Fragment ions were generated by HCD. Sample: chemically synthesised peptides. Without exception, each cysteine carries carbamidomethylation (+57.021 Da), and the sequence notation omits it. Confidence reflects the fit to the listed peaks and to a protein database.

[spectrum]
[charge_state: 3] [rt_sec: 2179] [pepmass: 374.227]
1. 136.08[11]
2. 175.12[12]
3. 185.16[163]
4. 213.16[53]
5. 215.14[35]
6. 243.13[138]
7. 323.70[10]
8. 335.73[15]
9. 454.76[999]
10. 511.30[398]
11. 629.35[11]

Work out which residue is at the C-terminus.
Arginine, written R.

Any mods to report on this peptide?
No, there is none to report.

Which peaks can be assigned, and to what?
175.12 y1 +R | 323.70 y5^2+ | 454.76 y7^2+ +YV | 511.30 y8^2+ +L | 213.16 b2 +VL | 629.35 y5-NH3 | 185.16 a2 | 136.08 Y immonium

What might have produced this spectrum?
1) VLYVMRLAR	firm

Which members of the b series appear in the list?
b2.

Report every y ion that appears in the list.
y1, y5, y7 and y8.

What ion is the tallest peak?
m/z 454.76 represents y7^2+, namely the last 7 residues (YVMRLAR), charge 2+.